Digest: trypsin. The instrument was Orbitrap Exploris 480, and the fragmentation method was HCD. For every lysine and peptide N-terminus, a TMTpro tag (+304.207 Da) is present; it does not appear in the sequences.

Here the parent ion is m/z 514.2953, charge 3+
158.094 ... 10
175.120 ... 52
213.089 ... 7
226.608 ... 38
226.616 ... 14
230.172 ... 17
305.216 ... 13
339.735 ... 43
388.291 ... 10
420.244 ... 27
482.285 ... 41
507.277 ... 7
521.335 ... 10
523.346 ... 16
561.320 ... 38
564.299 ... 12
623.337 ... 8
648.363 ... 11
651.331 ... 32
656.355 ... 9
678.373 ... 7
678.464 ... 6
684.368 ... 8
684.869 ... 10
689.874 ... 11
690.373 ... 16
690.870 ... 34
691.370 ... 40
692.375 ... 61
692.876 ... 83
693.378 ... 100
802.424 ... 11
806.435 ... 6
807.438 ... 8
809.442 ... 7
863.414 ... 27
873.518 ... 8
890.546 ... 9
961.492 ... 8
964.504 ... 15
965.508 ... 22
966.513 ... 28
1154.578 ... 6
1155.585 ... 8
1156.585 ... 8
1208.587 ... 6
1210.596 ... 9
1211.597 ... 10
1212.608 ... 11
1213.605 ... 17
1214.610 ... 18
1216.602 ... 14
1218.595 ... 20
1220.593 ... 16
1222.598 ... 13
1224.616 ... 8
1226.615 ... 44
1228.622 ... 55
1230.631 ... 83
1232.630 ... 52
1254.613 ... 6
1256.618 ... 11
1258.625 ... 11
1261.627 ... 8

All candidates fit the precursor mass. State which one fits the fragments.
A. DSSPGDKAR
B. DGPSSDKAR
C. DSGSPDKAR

C, sequence DSGSPDKAR. The b and y ions that match come to 9 for A, 7 for B and 11 for C.

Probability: 0.99
Peak annotations: y1 (175.120); y3^2 (339.735); y8^2 (561.320); b4 (651.331); b6 (863.414); b1 (420.244); tag ion (305.216); b3 (564.299); b7^2 (648.363); y1-17 (158.094); y5 (890.546); y5-17 (873.518); a4 (623.337); b2 (507.277); y3 (678.464)